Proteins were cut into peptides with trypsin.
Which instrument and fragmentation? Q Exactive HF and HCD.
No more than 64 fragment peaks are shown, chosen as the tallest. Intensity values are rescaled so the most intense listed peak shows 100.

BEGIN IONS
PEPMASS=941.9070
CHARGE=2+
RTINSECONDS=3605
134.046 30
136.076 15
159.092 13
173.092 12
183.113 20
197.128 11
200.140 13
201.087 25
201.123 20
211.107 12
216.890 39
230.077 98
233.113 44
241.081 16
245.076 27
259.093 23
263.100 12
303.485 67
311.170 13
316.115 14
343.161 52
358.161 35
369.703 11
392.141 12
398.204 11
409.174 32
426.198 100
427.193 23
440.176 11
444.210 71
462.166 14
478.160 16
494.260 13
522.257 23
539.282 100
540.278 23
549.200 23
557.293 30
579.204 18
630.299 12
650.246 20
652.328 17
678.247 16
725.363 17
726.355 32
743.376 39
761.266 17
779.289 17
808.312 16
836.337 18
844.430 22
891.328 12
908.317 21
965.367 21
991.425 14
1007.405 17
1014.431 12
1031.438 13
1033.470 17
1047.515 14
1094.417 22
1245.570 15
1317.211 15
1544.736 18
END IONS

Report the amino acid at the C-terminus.
D, aspartate.

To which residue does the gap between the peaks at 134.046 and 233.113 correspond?
Delta = 99.067; match: valine (V) (residue mass 99.068).

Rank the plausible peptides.
DNLTLWTSDM(ox)QAEEVD (near certain)

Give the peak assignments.
134.046: y1
159.092: imm. W
173.092: int. AE-CO
201.087: int. AE
230.077: b2
233.113: y2
241.081: int. EE-H2O
259.093: int. EE
343.161: b3
358.161: int. EEV
426.198: b4-H2O
444.210: b4
462.166: int. DM(ox)QA
478.160: int. SDM(ox)Q
539.282: b5-H2O
557.293: b5
725.363: b6-H2O
726.355: b6-NH3
743.376: b6
844.430: b7

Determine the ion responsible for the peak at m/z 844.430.
It is b7 at m/z 844.430: the first 7 residues (DNLTLWT), charge 1+.

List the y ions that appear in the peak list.
y1 and y2.